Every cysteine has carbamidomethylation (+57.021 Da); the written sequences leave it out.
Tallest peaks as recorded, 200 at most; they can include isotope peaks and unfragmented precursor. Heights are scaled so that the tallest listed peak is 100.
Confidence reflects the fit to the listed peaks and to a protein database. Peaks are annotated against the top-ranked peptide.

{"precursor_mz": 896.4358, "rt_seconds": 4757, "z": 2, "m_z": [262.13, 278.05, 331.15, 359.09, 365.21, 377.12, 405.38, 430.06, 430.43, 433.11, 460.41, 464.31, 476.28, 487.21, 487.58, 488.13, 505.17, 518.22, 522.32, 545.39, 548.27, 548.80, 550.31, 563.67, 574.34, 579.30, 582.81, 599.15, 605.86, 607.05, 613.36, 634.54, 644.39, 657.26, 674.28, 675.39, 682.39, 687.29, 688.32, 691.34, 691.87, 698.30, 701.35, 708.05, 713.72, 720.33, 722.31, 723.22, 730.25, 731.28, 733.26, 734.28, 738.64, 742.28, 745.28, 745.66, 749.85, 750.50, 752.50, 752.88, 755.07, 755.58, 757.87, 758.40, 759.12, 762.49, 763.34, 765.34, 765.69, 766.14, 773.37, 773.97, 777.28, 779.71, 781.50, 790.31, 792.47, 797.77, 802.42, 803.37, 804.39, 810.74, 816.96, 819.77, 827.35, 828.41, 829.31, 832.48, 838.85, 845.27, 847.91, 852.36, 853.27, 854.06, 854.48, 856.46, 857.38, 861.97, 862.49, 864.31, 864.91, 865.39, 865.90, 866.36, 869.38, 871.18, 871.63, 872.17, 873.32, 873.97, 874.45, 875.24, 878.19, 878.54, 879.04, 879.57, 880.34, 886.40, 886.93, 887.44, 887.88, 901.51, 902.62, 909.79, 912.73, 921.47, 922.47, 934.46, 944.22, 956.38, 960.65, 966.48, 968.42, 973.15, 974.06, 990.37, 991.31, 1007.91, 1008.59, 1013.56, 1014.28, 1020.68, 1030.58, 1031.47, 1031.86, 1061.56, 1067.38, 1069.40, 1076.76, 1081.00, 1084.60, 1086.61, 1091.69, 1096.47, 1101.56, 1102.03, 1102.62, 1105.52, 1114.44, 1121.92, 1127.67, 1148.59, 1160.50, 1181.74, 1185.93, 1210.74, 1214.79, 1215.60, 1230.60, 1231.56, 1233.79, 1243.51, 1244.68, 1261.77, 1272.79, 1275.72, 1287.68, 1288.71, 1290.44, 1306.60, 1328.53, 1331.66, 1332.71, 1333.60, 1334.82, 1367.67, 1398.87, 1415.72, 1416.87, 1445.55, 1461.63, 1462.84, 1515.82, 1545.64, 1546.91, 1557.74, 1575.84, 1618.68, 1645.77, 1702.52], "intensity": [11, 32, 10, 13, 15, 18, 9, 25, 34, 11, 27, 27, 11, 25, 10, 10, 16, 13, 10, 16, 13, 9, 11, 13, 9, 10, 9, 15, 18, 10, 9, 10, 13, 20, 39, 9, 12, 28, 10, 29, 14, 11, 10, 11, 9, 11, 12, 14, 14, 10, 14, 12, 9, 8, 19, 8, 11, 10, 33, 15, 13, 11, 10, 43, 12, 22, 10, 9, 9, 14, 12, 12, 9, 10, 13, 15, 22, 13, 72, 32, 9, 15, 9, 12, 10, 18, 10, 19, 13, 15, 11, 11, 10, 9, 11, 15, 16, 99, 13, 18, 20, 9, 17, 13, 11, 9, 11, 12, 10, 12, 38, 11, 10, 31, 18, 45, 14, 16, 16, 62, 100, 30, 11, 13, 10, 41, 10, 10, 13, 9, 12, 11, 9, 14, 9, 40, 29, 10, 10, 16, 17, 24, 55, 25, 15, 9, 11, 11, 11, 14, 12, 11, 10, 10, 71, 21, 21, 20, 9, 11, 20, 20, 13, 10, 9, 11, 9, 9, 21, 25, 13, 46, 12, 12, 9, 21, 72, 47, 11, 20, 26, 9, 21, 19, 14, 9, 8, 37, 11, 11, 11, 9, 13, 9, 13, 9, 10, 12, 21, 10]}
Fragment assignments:
331.15,y3+ +IAK
802.42,y7+
901.51,y8+ +V
1030.58,y9+ +E
1101.56,y10+ +A
1230.60,y11+ +E
1287.68,y12+ +G
1415.72,y13+ +Q
278.05,b2+ +YN
377.12,b3+ +V
505.17,b4+ +Q
691.34,b6+ +GE
990.37,b9+ +AEV
1105.52,b10+ +D
1461.63,b13+ +NLE
1645.77,b15+ +IA
1013.56,y9-NH3+
487.21,b4-H2O+
674.28,b6-NH3+
745.28,b7-NH3+
1557.74,b14-NH3+
887.88,precursor-H2O++
675.39,b6-NH3+ 13C
803.37,y7+ 13C
902.62,y8+ 13C
991.31,b9+ 13C
1031.47,y9+ 13C
1288.71,y12+ 13C
1416.87,y13+ 13C
Interpretation: YNVQGEAEVDNLEIAK, 99%
PTMs: none
Intensity explained: 27%
Bonds covered: 11 of 15
Precursor neutral mass: 1790.857 Da

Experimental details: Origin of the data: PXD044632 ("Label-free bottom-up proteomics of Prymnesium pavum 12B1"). The analysed material came from Prymnesium parvum. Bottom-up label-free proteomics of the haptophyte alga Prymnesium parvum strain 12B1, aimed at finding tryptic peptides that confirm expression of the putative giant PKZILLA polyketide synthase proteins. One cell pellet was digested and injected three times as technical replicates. Conditions of this sample: strain: 12B1; material: lyophilized cell pellet; extract: tryptic peptides (urea/SDS lysate). Enzyme: trypsin. Recorded with CID fragmentation (instrument: Orbitrap Fusion). Fragment tolerance: 0.5 m/z.